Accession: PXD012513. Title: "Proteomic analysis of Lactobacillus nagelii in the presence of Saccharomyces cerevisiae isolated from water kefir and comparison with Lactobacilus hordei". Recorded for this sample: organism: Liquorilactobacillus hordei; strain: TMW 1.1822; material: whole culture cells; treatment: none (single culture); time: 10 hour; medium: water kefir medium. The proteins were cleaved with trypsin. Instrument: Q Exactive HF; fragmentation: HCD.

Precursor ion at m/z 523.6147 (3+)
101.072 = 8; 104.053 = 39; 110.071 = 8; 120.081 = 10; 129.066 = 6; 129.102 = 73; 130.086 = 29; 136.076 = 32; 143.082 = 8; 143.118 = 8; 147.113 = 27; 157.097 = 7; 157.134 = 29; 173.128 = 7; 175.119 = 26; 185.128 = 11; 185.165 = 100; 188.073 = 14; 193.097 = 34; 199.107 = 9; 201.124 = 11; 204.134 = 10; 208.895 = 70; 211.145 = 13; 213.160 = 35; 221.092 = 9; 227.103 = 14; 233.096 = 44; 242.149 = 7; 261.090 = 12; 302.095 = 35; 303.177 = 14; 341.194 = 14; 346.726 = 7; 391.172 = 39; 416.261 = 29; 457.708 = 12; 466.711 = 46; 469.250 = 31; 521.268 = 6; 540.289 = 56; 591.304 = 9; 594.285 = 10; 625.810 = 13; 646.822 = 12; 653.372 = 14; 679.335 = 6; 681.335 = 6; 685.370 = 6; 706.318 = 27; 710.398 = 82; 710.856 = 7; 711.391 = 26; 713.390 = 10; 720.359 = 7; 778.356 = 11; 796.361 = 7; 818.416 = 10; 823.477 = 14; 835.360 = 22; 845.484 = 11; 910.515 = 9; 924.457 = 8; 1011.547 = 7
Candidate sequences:
1) IVEDTTSIGIAGAHGK - 99%
Mods: none | Elemental formula: C67H113N19O24 | Precursor error: +1.1 ppm | Backbone bonds with an ion: 11 of 15 | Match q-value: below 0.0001 | Protein's organism: Liquorilactobacillus hordei | Residues whose order the peaks leave open: I1-V2, E3-T5, G12-A13
Fragment matches:
101.072 = 8 unassigned; 104.053 = 39 unassigned; 110.071 = 8 immonium H; 120.081 = 10 unassigned; 129.066 = 6 unassigned; 129.102 = 73 y1-H2O; 130.086 = 29 y1-NH3; 136.076 = 32 unassigned; 143.082 = 8 unassigned; 143.118 = 8 unassigned; 147.113 = 27 y1; 157.097 = 7 unassigned; 157.134 = 29 unassigned; 173.128 = 7 unassigned; 175.119 = 26 unassigned; 185.128 = 11 unassigned; 185.165 = 100 a2; 188.073 = 14 unassigned; 193.097 = 34 unassigned; 199.107 = 9 unassigned; 201.124 = 11 unassigned; 204.134 = 10 y2; 208.895 = 70 unassigned; 211.145 = 13 unassigned; 213.160 = 35 b2; 221.092 = 9 unassigned; 227.103 = 14 unassigned; 233.096 = 44 unassigned; 242.149 = 7 int. GIA; 261.090 = 12 unassigned; 302.095 = 35 unassigned; 303.177 = 14 unassigned; 341.194 = 14 y3; 346.726 = 7 unassigned; 391.172 = 39 unassigned; 416.261 = 29 unassigned; 457.708 = 12 unassigned; 466.711 = 46 unassigned; 469.250 = 31 y5; 521.268 = 6 unassigned; 540.289 = 56 y6; 591.304 = 9 unassigned; 594.285 = 10 unassigned; 625.810 = 13 unassigned; 646.822 = 12 unassigned; 653.372 = 14 y7; 679.335 = 6 unassigned; 681.335 = 6 unassigned; 685.370 = 6 unassigned; 706.318 = 27 unassigned; 710.398 = 82 y8; 710.856 = 7 unassigned; 711.391 = 26 unassigned; 713.390 = 10 unassigned; 720.359 = 7 unassigned; 778.356 = 11 unassigned; 796.361 = 7 unassigned; 818.416 = 10 unassigned; 823.477 = 14 y9; 835.360 = 22 unassigned; 845.484 = 11 unassigned; 910.515 = 9 y10; 924.457 = 8 unassigned; 1011.547 = 7 y11